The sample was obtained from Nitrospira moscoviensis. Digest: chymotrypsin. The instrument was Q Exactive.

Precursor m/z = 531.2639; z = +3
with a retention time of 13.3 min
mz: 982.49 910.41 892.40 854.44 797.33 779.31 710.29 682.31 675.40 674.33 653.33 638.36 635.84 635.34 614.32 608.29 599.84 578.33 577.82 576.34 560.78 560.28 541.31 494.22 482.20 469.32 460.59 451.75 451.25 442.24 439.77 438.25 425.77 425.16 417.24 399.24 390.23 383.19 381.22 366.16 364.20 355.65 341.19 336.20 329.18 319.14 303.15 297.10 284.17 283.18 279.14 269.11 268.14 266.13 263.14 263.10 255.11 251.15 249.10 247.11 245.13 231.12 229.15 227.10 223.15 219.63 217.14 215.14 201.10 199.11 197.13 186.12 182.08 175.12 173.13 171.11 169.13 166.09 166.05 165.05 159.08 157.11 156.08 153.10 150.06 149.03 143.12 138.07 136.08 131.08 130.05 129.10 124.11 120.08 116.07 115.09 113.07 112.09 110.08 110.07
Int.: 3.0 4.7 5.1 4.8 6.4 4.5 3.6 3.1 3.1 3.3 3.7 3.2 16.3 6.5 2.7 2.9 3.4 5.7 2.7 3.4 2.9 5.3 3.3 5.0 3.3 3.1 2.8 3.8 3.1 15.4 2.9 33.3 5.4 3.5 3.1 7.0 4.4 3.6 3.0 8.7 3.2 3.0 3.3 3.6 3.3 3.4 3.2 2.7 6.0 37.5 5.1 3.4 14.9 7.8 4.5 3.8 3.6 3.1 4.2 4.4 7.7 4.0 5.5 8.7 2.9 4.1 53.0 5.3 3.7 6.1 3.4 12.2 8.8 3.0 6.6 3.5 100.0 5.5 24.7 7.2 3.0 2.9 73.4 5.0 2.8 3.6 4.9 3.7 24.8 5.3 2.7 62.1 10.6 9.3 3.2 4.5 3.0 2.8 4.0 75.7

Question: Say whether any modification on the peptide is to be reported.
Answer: No, there is none to report.

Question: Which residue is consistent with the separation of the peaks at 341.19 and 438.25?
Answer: Measured gap 97.06 versus residue mass 97.05: a match to proline (P).

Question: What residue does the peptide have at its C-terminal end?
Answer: It is histidine (H).

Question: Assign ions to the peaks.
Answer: 156.08 -> y1 +H | 284.17 -> y2 +K | 341.19 -> y3 +G | 438.25 -> y4 +P | 219.63 -> y4++ | 638.36 -> y6 +SL | 854.44 -> y8 +TD | 982.49 -> y9 +Q | 560.28 -> y10++ +H | 674.33 -> y12++ +PM | 245.13 -> b2 +LM | 138.07 -> y1-H2O | 217.14 -> a2 | 283.18 -> int(PGK) | 366.16 -> int(PMH) | 494.22 -> int(PMHQ) | 110.07 -> imm H

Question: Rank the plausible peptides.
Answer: LMPMHQTDSLPGKH
Chance of being right: 99%

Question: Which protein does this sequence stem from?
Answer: Putative Nitrite oxidoreductase, alpha subunit (NITMOv2_4033, A0A0K2GIJ5), residues 1061 to 1074; the same sequence is also encoded elsewhere (other genes: 4).

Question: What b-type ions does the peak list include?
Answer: b2.